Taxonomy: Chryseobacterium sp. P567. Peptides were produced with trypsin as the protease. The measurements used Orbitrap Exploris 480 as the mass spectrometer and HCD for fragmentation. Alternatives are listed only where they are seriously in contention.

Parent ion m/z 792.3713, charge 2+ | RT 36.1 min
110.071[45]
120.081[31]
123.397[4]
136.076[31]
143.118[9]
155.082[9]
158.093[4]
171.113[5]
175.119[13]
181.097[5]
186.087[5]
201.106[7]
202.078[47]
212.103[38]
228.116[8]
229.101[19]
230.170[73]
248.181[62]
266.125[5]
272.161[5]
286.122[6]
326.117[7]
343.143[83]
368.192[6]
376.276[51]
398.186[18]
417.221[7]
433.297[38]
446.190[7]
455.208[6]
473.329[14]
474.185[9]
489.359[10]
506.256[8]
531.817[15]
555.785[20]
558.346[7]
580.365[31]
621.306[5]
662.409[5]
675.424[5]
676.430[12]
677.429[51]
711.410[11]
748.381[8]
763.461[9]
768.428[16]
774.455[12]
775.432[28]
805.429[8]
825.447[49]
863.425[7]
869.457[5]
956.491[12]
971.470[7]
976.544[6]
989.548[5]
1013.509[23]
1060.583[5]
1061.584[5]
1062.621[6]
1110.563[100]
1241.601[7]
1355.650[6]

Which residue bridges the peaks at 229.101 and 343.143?
Here the gap is 114.042, a match for asparagine (N) with its residue mass of 114.043.

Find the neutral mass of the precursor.
Applying (m/z − 1.00728) × 2 yields 1582.728 Da.

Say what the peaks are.
ion	m/z
immonium F	120.081
internal PG	155.082
a2	201.106
internal PN	212.103
b2	229.101
tag ion	230.170
internal MPG	286.122
b3-NH3	326.117
b3	343.143
y1	376.276
y2	433.297
a4	446.190
b4	474.185
y9^2	555.785
y3	580.365
y10^2	621.306
y4	711.410
y5	768.428
y6	825.447
y7	956.491
y8	1013.509
y9	1110.563
y10	1241.601
y11	1355.650

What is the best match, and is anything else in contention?
- MPNMPGMGGMFGK(tmt), confident

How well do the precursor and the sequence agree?
Using the theoretical m/z of 792.3738, one obtains an error of -3.2 ppm.

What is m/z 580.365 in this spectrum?
At m/z 580.365 the ion is y3, which denotes the last 3 residues (FGK), charge 1+.